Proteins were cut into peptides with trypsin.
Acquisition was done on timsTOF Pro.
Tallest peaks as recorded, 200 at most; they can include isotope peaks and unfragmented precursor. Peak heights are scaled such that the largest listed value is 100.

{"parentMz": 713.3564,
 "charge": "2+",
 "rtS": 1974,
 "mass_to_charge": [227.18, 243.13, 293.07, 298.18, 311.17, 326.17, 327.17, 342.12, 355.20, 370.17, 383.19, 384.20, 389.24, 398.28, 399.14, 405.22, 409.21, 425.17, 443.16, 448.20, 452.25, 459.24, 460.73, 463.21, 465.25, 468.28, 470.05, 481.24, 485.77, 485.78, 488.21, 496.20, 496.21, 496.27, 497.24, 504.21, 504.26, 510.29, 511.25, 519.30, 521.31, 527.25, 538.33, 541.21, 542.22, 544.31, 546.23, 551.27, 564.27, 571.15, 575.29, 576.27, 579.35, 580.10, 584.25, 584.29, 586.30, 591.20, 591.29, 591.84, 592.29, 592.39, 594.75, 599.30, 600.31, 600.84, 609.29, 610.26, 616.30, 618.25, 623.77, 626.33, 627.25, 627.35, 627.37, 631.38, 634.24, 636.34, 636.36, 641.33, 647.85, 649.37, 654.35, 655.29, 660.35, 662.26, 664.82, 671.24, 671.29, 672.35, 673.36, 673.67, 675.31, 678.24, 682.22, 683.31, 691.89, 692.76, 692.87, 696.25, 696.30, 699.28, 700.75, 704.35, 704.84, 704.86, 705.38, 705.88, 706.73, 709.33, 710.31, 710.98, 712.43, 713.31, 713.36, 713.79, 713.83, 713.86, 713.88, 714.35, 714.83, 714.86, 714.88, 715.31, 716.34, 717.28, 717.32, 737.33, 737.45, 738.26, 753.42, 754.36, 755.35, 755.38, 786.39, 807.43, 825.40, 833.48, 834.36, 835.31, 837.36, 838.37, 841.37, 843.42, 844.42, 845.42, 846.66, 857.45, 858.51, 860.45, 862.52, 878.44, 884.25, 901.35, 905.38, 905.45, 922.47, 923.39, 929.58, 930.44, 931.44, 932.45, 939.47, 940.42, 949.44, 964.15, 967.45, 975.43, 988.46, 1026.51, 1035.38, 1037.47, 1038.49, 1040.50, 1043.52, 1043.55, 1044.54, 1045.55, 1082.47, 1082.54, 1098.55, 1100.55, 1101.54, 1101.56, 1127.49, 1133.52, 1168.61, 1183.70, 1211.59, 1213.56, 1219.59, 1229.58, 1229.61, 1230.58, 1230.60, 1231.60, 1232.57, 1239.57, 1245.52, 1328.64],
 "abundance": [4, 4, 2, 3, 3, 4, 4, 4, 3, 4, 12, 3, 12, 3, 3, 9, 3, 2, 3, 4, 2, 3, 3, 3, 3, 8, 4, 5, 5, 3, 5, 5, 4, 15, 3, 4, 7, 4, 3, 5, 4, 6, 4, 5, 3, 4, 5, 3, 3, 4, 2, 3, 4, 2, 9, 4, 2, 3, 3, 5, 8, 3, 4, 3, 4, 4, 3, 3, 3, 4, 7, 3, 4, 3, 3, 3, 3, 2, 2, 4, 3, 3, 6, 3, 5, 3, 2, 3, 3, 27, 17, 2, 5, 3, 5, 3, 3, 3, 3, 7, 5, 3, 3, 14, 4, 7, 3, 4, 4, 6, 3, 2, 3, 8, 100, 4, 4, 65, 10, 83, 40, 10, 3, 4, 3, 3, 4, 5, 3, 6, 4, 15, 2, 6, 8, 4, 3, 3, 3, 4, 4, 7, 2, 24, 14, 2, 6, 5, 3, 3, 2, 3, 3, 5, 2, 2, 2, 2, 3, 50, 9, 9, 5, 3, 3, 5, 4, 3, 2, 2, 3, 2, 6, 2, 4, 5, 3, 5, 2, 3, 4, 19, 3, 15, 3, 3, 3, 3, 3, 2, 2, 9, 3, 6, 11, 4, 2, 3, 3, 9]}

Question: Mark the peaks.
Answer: 389.24 (y3 +LEK); 504.26 (y4 +D); 672.35 (y6 +PA); 786.39 (y7 +N); 843.42 (y8 +G); 930.44 (y9 +S); 1043.55 (y10 +L); 1100.55 (y11 +G); 1229.61 (y12 +E); 1328.64 (y13 +V); 664.82 (y13 2+); 326.17 (b3 +PVE); 383.19 (b4 +G); 496.27 (b5 +L); 754.36 (b8 +SGN); 922.47 (b10 +PA); 1037.47 (b11 +D); 654.35 (y6-H2O); 825.40 (y8-H2O); 1026.51 (y10-NH3); 1082.54 (y11-H2O); 1211.59 (y12-H2O); 737.33 (b8-NH3); 905.45 (b10-NH3); 1133.52 (b12-NH3); 298.18 (a3); 355.20 (a4); 468.28 (a5); 704.35 (precursor-H2O 2+); 704.84 (precursor-NH3 2+); 713.36 (precursor 2+); 384.20 (b4 M+1); 673.36 (y6 M+1); 704.86 (precursor-H2O 2+ M+1); 713.86 (precursor 2+ M+1); 714.35 (precursor 2+ M+2); 714.86 (precursor 2+ M+3); 844.42 (y8 M+1); 845.42 (y8 M+2); 931.44 (y9 M+1); 932.45 (y9 M+2); 1101.56 (y11 M+1)

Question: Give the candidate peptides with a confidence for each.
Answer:
1) PVEGLSGNPADLEK (0.99)

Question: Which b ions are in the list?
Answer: b3, b4, b5, b8, b10 and b11.

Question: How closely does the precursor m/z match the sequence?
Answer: Calculated m/z 713.3646 implies an error of -11.5 ppm.

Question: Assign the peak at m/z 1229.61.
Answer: It is y12 at m/z 1229.61: the last 12 residues (EGLSGNPADLEK), charge 1+.